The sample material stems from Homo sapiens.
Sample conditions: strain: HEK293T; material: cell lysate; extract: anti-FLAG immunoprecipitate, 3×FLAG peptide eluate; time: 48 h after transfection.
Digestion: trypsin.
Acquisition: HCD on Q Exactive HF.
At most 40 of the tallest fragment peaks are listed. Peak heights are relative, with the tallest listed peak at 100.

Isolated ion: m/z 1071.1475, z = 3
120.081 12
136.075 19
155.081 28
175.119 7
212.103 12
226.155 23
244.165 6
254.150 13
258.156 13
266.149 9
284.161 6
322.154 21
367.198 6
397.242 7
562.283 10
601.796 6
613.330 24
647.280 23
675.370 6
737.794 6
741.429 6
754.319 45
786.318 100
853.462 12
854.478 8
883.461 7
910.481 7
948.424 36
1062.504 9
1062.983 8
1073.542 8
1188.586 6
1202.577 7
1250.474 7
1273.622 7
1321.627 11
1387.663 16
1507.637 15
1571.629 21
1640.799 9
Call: FPPLGGGGGIGYEANPGVPPATMSGSMMGSDM[+15.9949]R [75%]; another sequence or form [25%]
Measured neutral mass: 3210.421 Da
Identified fragments: y1 (175.119); y2 (322.154); y14 2+ (737.794); y15 (1571.629); y15 2+ (786.318); b10 (853.462); b11 (910.481); b12 (1073.542); b13 (1202.577); b14 (1273.622); b15 (1387.663); b18 (1640.799); y2-CH4SO (258.156); y15-CH4SO (1507.637); y15-CH4SO 2+ (754.319); internal PG (155.081); internal NP (212.103); internal PGV (254.150); internal PPA (266.149); internal PPAT (367.198); imm F (120.081); imm Y (136.075)